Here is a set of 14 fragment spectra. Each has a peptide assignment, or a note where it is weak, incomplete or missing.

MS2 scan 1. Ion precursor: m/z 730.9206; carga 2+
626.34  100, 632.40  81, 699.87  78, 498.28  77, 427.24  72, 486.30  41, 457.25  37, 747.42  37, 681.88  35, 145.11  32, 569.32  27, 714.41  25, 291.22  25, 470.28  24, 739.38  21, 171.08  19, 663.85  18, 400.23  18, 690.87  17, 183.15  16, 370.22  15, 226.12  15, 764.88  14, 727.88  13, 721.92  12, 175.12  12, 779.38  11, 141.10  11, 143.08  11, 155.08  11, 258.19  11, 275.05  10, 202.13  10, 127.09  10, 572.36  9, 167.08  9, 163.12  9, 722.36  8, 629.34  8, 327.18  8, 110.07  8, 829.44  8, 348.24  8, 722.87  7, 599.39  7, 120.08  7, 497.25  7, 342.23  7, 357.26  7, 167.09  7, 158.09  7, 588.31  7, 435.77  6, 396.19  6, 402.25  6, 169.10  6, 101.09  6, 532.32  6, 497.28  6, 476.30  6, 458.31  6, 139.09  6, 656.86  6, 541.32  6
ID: (+144.10)-LVEIDN(+0.98)GK(+144.10)QR
Posterior probability: 99%
Monoisotopic mass: 1459.8238 Da; Backbone bonds with an ion: 7 of 9; From protein: Prelamin-A/C (LMNA, P02545); Measured neutral mass: 1459.827 Da
Marked peaks: y1 = 175.12, y4 = 632.40, y5 = 747.42, b1 = 258.19, b2 = 357.26, b3 = 486.30, b4 = 599.39, b5 = 714.41, b6 = 829.44, y1-NH3 = 158.09, a3 = 458.31, parent-H2O++ = 721.92, whole tag = 145.11

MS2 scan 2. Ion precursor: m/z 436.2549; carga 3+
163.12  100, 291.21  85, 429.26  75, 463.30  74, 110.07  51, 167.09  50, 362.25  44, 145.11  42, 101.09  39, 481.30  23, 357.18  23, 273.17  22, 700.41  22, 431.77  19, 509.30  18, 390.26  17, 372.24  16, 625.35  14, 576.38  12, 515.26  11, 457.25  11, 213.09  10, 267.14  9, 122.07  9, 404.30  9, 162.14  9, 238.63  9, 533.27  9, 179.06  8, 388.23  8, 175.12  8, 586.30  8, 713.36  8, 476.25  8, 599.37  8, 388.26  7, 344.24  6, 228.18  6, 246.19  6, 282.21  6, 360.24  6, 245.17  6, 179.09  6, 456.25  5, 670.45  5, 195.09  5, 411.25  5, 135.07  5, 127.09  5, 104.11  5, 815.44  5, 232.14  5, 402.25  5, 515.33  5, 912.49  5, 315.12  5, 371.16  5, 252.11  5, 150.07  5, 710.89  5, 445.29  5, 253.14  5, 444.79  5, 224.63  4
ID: (+144.10)-HH(+57.02)GPTITAK(+144.10)
Posterior probability: 40%
Could also be: (+144.10)-H(+57.02)HGPTITAK(+144.10) - 35%
Measured neutral mass: 1305.743 Da
Marked peaks, assuming the first: y1 = 291.21, y2 = 362.25, y3 = 463.30, y4 = 576.38, b2 = 476.25, b2++ = 238.63, b3 = 533.27, b3++ = 267.14, y2-H2O = 344.24, y3-H2O = 445.29, b3-H2O = 515.26, b5-H2O = 713.36, b5-H2O++ = 357.18, immonium H = 110.07, whole tag = 145.11

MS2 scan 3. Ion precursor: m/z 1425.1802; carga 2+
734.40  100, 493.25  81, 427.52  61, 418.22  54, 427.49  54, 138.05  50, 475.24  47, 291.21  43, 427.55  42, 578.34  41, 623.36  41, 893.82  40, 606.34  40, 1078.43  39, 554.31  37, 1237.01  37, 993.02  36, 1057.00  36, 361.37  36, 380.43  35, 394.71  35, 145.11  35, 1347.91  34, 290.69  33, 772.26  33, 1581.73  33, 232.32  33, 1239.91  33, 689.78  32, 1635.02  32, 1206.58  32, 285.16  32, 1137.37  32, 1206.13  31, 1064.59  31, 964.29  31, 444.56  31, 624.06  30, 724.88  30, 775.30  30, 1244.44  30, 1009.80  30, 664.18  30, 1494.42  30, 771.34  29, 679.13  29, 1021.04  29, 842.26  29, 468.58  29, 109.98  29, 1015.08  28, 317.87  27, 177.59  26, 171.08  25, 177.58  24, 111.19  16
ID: (+144.10)-GFSGLQGPP(+15.99)GPP(+15.99)GSP(+15.99)GEQGPSGASGPAGPR
Posterior probability: 25%
Measured neutral mass: 2848.346 Da
Marked peaks: y6 = 554.31, y18 = 1581.73, b4 = 493.25, b5 = 606.34, b6 = 734.40, b3-H2O = 418.22, b4-H2O = 475.24, a5 = 578.34, whole tag = 145.11

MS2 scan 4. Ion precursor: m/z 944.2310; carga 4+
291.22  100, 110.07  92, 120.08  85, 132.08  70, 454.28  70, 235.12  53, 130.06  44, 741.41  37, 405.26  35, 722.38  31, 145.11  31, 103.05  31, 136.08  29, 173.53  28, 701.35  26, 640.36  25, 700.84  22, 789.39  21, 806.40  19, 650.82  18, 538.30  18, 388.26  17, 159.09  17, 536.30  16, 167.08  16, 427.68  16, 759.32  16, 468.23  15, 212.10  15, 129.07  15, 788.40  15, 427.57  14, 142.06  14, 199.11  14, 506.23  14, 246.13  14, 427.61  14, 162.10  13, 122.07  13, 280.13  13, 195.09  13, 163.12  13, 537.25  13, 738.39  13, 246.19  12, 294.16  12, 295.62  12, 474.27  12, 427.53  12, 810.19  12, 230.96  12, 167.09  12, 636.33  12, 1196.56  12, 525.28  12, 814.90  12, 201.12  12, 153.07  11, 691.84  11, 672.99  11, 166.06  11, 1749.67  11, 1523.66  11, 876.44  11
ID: (+144.10)-IESSSASLAN(+0.98)GHTLDLNC(+57.02)LVASQAPHTITWYK(+144.10)
Posterior probability: 90%
Monoisotopic mass: 3772.8974 Da; Backbone bonds with an ion: 9 of 31; From protein: Basement membrane-specific heparan sulfate proteoglycan core protein (HSPG2, P98160); Measured neutral mass: 3772.895 Da
Marked peaks: y1 = 291.22, y2 = 454.28, y3 = 640.36, y4 = 741.41, y11++ = 738.39, b3 = 474.27, b7 = 806.40, b13++ = 700.84, b15++ = 814.90, y7-NH3++ = 538.30, b6-H2O = 701.35, b7-H2O = 788.40, b13-H2O++ = 691.84, immonium H = 110.07, immonium Y = 136.08, immonium W = 159.09, whole tag = 145.11

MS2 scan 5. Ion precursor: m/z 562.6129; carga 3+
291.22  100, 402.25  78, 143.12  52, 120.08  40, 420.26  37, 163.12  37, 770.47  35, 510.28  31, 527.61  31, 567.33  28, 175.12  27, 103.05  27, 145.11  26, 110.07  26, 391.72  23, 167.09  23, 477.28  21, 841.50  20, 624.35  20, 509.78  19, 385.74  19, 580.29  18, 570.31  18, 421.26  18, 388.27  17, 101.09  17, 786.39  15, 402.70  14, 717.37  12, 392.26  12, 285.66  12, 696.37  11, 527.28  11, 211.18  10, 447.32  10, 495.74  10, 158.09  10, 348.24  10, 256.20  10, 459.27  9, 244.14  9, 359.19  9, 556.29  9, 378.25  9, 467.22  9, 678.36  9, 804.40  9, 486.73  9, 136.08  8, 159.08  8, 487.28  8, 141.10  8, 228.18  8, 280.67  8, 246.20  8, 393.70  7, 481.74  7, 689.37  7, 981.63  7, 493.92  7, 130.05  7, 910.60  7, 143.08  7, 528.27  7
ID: (+144.10)-RGETESE(+57.02)EFEK(+144.10)
Posterior probability: 75%
Measured neutral mass: 1684.817 Da
Marked peaks: y1 = 291.22, y2 = 420.26, y3 = 567.33, y4 = 696.37, b3 = 487.28, b3++ = 244.14, b5 = 717.37, b5++ = 359.19, b6 = 804.40, b6++ = 402.70, b7++ = 495.74, y2-H2O = 402.25, y4-H2O = 678.36, b4-H2O = 570.31, b4-H2O++ = 285.66, b6-H2O = 786.39, b6-H2O++ = 393.70, b7-H2O++ = 486.73, a5 = 689.37, immonium F = 120.08, whole tag = 145.11

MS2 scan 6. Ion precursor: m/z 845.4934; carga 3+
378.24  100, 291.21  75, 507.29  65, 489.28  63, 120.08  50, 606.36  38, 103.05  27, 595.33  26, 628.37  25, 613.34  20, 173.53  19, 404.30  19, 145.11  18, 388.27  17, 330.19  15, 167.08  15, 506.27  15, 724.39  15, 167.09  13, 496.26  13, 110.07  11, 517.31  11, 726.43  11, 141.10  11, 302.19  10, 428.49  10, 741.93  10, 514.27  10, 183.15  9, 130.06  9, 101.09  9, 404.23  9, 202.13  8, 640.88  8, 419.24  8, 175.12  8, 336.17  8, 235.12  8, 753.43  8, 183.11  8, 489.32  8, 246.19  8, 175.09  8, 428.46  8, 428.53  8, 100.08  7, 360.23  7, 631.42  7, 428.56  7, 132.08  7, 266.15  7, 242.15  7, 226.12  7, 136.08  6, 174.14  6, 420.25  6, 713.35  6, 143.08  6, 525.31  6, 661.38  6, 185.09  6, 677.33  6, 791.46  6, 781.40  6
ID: (+144.10)-GQPSVLQVVNLPIVERPVC(+71.04)K(+144.10)
Posterior probability: 70%
Measured neutral mass: 2533.458 Da
Marked peaks: y1 = 291.21, y4 = 661.38, y9++ = 628.37, y11++ = 741.93, y12++ = 791.46, b1 = 202.13, b2 = 330.19, b4 = 514.27, b5 = 613.34, b6 = 726.43, b4-H2O = 496.26, b5-H2O = 595.33, a1 = 174.14, a2 = 302.19, whole tag = 145.11

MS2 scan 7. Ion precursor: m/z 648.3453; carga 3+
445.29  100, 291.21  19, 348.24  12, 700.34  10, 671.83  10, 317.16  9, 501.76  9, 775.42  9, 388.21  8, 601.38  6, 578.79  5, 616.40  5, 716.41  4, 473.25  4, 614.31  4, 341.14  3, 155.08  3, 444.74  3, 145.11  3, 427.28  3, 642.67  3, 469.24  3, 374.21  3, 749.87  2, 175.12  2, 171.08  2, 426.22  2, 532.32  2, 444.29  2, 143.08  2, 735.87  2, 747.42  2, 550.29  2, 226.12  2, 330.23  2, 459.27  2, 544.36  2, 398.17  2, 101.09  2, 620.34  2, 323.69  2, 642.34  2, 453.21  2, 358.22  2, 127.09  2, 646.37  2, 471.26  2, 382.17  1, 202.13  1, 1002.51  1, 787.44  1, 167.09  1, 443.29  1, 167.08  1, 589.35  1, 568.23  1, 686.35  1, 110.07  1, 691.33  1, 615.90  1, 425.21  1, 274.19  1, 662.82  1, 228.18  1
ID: (+144.10)-GDK(+144.10)GEP(+15.99)GGPGADGVPGK(+144.10)
Posterior probability: 90%
Monoisotopic mass: 1942.0121 Da; Backbone bonds with an ion: 16 of 16; From protein: Collagen alpha-1(III) chain (COL3A1, P02461); Measured neutral mass: 1942.014 Da
Marked peaks: y1 = 291.21, y2 = 348.24, y3 = 445.29, y4 = 544.36, y5 = 601.38, y6 = 716.41, y7 = 787.44, y9++ = 471.26, b1 = 202.13, b2 = 317.16, b3 = 589.35, b4 = 646.37, b4++ = 323.69, b5 = 775.42, b5++ = 388.21, b6++ = 444.74, b7++ = 473.25, b8 = 1002.51, b8++ = 501.76, b9++ = 550.29, b10++ = 578.79, b11++ = 614.31, b12++ = 671.83, b13++ = 700.34, b14++ = 749.87, y1-NH3 = 274.19, y2-H2O = 330.23, y3-H2O = 427.28, b12-H2O++ = 662.82, b13-H2O++ = 691.33, a5 = 747.42, parent-H2O+++ = 642.34, parent-NH3+++ = 642.67, internal-GP-CO = 127.09, internal-P(+15.99)G-CO = 143.08, internal-GP = 155.08, internal-P(+15.99)G = 171.08, internal-PGA = 226.12, internal-PGAD = 341.14, internal-P(+15.99)GGPG = 382.17, internal-PGADG = 398.17, internal-P(+15.99)GGPGA = 453.21, internal-K(+144.10)GE = 459.27, whole tag = 145.11

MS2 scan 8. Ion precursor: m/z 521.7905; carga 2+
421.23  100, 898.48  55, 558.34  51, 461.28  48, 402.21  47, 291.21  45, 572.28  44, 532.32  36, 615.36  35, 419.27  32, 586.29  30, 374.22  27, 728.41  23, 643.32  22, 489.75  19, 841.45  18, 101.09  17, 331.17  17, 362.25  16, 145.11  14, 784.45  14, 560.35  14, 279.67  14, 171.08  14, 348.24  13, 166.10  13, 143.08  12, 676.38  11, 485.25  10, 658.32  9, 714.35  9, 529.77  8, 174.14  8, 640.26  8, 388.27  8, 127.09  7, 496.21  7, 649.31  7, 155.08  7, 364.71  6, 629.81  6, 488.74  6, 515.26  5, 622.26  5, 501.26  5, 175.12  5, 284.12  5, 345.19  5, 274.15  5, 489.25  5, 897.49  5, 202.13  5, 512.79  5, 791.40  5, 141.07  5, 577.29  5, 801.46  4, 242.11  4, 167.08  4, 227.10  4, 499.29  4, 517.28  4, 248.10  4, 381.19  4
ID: (+144.10)-GP(+15.99)P(+15.99)GPP(+15.99)GK(+144.10)
Posterior probability: 75%
Measured neutral mass: 1041.566 Da
Marked peaks: y1 = 291.21, y2 = 348.24, y3 = 461.28, y4 = 558.34, y4++ = 279.67, y5 = 615.36, y6 = 728.41, y6++ = 364.71, y7 = 841.45, y7++ = 421.23, b1 = 202.13, b4 = 485.25, a1 = 174.14, parent-H2O++ = 512.79, internal-P(+15.99)P(+15.99)G = 284.12, whole tag = 145.11

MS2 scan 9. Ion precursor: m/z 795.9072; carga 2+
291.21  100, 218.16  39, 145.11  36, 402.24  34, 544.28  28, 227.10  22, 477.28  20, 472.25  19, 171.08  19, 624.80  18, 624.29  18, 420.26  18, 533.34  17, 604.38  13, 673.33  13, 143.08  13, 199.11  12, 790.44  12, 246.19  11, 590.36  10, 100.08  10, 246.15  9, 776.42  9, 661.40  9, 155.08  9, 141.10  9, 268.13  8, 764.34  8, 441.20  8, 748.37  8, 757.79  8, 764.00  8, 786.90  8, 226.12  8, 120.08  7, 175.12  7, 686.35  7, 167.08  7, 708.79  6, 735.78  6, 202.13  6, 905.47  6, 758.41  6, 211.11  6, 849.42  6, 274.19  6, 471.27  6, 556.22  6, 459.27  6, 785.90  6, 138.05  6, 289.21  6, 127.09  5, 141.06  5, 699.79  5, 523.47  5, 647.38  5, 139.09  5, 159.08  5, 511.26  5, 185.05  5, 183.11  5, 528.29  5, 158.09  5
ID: (+144.10)-TPEVDDE(+57.02)ALEK(+144.10)
Posterior probability: 65%
Could also be: (+144.10)-TPEVDDEALE(+57.02)K(+144.10) - 10%
Measured neutral mass: 1589.800 Da
Marked peaks, assuming the first: y1 = 291.21, y2 = 420.26, y3 = 533.34, y4 = 604.38, y5 = 790.44, y6 = 905.47, y10++ = 673.33, b1 = 246.15, b3 = 472.25, b5 = 686.35, y1-NH3 = 274.19, y2-H2O = 402.24, a1 = 218.16, parent-H2O++ = 786.90, internal-PE-CO = 199.11, internal-PE = 227.10, internal-PEVD = 441.20, internal-PEVDD = 556.22, whole tag = 145.11

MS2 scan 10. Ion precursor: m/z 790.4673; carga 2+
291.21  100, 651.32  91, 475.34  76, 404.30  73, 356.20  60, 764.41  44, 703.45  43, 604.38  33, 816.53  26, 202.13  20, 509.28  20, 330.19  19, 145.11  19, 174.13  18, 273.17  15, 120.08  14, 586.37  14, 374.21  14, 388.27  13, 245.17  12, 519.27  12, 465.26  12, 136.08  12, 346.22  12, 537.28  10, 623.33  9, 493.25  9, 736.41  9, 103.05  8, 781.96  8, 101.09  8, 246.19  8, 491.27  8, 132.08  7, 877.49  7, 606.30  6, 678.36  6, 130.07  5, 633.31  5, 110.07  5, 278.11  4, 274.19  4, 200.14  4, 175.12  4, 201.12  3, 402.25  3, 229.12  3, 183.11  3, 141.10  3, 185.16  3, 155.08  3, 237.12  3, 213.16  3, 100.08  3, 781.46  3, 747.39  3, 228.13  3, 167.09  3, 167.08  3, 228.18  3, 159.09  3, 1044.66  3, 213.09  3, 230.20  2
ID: no confident match
Measured neutral mass: 1578.920 Da

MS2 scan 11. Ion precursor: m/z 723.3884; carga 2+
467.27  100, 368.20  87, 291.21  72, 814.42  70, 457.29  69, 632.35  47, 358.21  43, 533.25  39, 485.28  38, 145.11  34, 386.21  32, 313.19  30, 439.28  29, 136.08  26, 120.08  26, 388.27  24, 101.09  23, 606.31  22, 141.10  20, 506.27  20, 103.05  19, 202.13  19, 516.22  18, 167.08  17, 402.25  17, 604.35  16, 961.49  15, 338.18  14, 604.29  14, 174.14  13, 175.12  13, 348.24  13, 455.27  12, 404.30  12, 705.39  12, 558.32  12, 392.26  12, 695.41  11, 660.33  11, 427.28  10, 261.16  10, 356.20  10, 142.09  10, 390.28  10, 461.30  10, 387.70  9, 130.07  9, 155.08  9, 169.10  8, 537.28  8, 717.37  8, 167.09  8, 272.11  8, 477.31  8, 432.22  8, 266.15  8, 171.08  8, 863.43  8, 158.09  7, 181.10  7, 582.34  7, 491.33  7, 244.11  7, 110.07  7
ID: (+144.10)-GPSVFPLAPC(+71.04)SR
Posterior probability: 70%
Measured neutral mass: 1444.762 Da
Marked peaks: y1 = 175.12, y4 = 533.25, y5 = 604.29, y6 = 717.37, y7 = 814.42, y8 = 961.49, b1 = 202.13, b3 = 386.21, b4 = 485.28, b5 = 632.35, y1-NH3 = 158.09, y4-NH3 = 516.22, b3-H2O = 368.20, b4-H2O = 467.27, a1 = 174.14, a4 = 457.29, a5 = 604.35, internal-AP-CO = 141.10, internal-AP = 169.10, internal-PC(+71.04)-CO = 244.11, internal-PC(+71.04) = 272.11, immonium F = 120.08, whole tag = 145.11

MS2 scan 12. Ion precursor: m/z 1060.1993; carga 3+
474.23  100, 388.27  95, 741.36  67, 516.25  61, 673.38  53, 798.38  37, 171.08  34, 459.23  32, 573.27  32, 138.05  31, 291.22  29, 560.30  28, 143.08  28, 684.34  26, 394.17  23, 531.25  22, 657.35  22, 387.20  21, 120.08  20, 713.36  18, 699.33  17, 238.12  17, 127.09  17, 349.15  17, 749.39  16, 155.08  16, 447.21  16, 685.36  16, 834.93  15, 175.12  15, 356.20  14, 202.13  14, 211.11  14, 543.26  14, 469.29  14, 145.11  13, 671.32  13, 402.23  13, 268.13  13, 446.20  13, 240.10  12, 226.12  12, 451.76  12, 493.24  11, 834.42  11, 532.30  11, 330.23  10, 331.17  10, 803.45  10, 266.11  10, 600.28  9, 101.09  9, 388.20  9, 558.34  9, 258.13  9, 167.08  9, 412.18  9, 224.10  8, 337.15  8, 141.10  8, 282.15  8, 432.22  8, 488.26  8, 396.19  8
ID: (+144.10)-GEQGP(+15.99)P(+15.99)GPP(+15.99)GFQGLP(+15.99)GPSGPAGEVGK(+144.10)P(+15.99)GER
Posterior probability: 20%
Could also be: (+144.10)-GEQGPP(+15.99)GP(+15.99)P(+15.99)GFQGLP(+15.99)GPSGPAGEVGK(+144.10)P(+15.99)GER - 20%
Measured neutral mass: 3177.576 Da
Marked peaks, assuming the first: y1 = 175.12, y4 = 474.23, y6 = 803.45, y6++ = 402.23, y7++ = 451.76, y12++ = 657.35, y14++ = 749.39, y16++ = 834.42, b1 = 202.13, b2 = 331.17, b3 = 459.23, b4 = 516.25, a4 = 488.26, internal-GPA = 226.12, internal-P(+15.99)GP = 268.13, internal-QGP(+15.99)P(+15.99) = 412.18, internal-P(+15.99)GFQ = 446.20, internal-PP(+15.99)GFQ = 543.26, internal-EVGK(+144.10) = 558.34, internal-PP(+15.99)GFQG = 600.28, immonium F = 120.08, whole tag = 145.11, y16++ iso1 = 834.93

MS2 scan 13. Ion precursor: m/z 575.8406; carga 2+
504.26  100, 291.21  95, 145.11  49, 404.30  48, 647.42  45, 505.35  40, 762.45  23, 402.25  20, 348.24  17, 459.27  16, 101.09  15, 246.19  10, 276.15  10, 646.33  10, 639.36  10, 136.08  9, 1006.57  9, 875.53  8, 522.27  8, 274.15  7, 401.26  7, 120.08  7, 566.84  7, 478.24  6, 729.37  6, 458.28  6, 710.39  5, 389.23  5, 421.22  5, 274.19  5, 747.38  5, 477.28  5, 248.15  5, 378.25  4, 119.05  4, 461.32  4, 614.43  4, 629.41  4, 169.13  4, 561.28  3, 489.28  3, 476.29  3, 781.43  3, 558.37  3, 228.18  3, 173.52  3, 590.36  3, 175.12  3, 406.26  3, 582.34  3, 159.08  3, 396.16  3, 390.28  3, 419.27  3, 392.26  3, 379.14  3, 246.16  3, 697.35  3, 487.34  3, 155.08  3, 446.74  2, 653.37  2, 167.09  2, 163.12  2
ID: (+144.10)-MIDAATLK(+144.10)
Posterior probability: 98%
Monoisotopic mass: 1149.6671 Da; Backbone bonds with an ion: 6 of 7; Measured neutral mass: 1149.667 Da
Marked peaks: y1 = 291.21, y2 = 404.30, y3 = 505.35, y5 = 647.42, y6 = 762.45, y7 = 875.53, b1 = 276.15, b2 = 389.23, b3 = 504.26, b5 = 646.33, b6 = 747.38, y1-NH3 = 274.19, y3-H2O = 487.34, y4-H2O = 558.37, y5-H2O = 629.41, b6-H2O = 729.37, a1 = 248.15, parent-H2O++ = 566.84, whole tag = 145.11

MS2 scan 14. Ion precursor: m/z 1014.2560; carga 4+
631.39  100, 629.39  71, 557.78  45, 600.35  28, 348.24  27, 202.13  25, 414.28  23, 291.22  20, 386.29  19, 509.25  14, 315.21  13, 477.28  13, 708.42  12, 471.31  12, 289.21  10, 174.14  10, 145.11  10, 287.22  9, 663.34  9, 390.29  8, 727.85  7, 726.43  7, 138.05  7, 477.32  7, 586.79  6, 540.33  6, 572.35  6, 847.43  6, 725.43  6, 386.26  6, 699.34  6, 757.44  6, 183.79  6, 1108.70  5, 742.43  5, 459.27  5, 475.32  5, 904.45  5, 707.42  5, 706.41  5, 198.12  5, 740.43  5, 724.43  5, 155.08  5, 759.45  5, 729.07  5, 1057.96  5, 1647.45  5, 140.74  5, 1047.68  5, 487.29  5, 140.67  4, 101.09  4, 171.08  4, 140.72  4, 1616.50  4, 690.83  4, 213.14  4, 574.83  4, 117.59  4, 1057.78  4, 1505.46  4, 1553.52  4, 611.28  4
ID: (+144.10)-GLVGEP(+15.99)GP(+15.99)AGSK(+144.10)GESGNK(+144.10)GEP(+15.99)GSAGPQGPP(+15.99)GPSGEEGK(+144.10)
Posterior probability: 15%
Could also be: (+144.10)-GLVGEP(+15.99)GPAGSK(+144.10)GESGNK(+144.10)GEP(+15.99)GSAGP(+15.99)QGPP(+15.99)GPSGEEGK(+144.10) - 15%
Measured neutral mass: 4052.995 Da
Marked peaks, assuming the first: y1 = 291.22, y2 = 348.24, y3 = 477.28, y5 = 663.34, y7 = 847.43, y8 = 904.45, y9++ = 509.25, y10++ = 557.78, b1 = 202.13, b2 = 315.21, b3 = 414.28, b4 = 471.31, b5 = 600.35, y3-H2O = 459.27, a1 = 174.14, a2 = 287.22, a3 = 386.29, a5 = 572.35, internal-GP = 155.08, internal-P(+15.99)G = 171.08, whole tag = 145.11

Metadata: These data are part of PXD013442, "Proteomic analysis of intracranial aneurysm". The sample is from Homo sapiens. Pooled tissue disrupted in liquid nitrogen, lysed in 0.5% SDS/100 mM TEAB, BCA assay; serum pooled and depleted with MARS-14 column; iTRAQ labelling; LC-MS/MS on LTQ Orbitrap. Experimental condition: material: brain vessel tissue; groups in itraq mix: control and three intracranial aneurysm subgroups (pooled). Cleavage enzyme: trypsin. Setup: LTQ Orbitrap, HCD.